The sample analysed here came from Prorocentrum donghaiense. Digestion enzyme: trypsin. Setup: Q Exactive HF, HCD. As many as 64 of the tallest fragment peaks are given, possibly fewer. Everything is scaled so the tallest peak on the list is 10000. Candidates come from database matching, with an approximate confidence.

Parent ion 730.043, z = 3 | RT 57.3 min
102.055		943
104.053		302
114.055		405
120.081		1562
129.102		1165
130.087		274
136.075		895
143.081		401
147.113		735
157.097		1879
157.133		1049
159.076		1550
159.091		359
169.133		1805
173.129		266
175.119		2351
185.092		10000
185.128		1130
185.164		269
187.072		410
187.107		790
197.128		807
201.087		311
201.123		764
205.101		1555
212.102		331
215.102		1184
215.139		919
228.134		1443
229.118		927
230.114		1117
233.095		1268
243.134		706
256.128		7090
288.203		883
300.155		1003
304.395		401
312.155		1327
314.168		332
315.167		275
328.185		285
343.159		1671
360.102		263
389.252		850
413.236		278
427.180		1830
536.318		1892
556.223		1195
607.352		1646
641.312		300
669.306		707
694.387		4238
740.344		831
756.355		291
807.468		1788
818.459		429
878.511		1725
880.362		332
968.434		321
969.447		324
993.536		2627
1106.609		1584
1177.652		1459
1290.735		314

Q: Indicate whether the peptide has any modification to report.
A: Yes, the peptide bears acetylation on the N-terminus.

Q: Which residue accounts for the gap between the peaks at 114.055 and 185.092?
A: Between the peaks lies a gap of 71.037, matching alanine (A), for which the residue mass is 71.037.

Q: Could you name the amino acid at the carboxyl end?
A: Arginine [R].

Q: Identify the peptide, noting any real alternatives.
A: [Acetyl]-AAASPVDDEIALDALSAFTIR
Confidence: 0.99
Alternative assignments: none

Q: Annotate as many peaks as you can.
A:
175.119,y1
288.203,y2
389.252,y3
536.318,y4
607.352,y5
694.387,y6
807.468,y7
878.511,y8
993.536,y9
1106.609,y10
1177.652,y11
1290.735,y12
114.055,b1
185.092,b2
256.128,b3
343.159,b4
880.362,b9-H2O
157.097,a2
228.134,a3
315.167,a4
143.081,int(AA)
157.133,int(IA-CO)
159.076,int(AS)
169.133,int(PV-CO)
173.129,int(LS-CO)
185.128,int(IA)
187.072,int(DA)
187.107,int(VD-CO)
197.128,int(PV)
201.123,int(LS)
212.102,int(AAS-H2O)
215.102,int(VD)
215.139,int(TI)
229.118,int(LD)
230.114,int(AAS)
243.134,int(EI)
300.155,int(ALD)
312.155,int(PVD)
314.168,int(EIA)
360.102,int(DDE)
413.236,int(IALD)
427.180,int(PVDD)
556.223,int(PVDDE)
669.306,int(PVDDEI)
102.055,immonium E
120.081,immonium F

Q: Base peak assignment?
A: The m/z 185.092 peak is b2, meaning the first 2 residues (AA), charge 1+.

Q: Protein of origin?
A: Transketolase-like pyrimidine-binding domain-containing protein (PCOR1329_LOCUS22205, A0ABN9RN29, Prorocentrum cordatum), residues 2 to 22.

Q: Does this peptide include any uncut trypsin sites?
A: No.

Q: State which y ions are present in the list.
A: y1, y2, y3, y4, y5, y6, y7, y8, y9, y10, y11 and y12.